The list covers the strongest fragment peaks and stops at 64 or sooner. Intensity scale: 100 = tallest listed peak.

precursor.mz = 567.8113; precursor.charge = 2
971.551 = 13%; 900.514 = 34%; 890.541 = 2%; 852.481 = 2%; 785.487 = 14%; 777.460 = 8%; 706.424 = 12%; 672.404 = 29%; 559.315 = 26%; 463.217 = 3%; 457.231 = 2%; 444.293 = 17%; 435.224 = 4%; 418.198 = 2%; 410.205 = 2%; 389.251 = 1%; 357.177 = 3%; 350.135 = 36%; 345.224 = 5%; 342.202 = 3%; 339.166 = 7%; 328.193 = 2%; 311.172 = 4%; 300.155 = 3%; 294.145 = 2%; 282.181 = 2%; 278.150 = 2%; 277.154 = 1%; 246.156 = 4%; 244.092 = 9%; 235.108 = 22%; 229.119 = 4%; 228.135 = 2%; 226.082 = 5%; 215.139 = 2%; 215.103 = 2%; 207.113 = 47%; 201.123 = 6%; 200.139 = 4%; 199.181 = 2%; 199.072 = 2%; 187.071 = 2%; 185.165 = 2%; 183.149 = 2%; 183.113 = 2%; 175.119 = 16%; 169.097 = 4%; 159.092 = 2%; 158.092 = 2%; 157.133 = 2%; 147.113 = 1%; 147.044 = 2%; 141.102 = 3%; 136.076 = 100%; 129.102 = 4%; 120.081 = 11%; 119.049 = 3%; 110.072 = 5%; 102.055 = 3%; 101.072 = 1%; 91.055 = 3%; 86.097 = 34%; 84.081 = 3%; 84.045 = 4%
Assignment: YADLLDVVAR
Probability: 0.99
Next best: nothing close
Error: -0.0 ppm | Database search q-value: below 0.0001 | From protein: Signal peptide peptidase SppA (sppA, Q1D5T3) | Species: Myxococcus xanthus | Precursor neutral mass: 1133.608 Da
Labelled peaks: 175.119 y1 | 246.156 y2 | 345.224 y3 | 444.293 y4 | 559.315 y5 | 672.404 y6 | 785.487 y7 | 900.514 y8 | 971.551 y9 | 235.108 b2 | 350.135 b3 | 463.217 b4 | 158.092 y1-NH3 | 207.113 a2 | 435.224 a4 | 187.071 AD internal | 201.123 DL-CO internal | 215.103 DV internal | 229.119 DL internal | 300.155 ADL internal | 342.202 DLL internal | 457.231 DLLD internal | 86.097 imm. L/I | 136.076 imm. Y

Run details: The origin of the sample is Myxococcus xanthus DK 1622. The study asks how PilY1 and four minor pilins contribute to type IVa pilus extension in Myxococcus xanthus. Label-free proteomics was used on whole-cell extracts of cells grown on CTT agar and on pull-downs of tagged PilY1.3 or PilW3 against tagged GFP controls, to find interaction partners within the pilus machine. Sample details: strain: DK1622 derivative. Proteolysis was carried out with trypsin. The mass spectrometer was Q Exactive.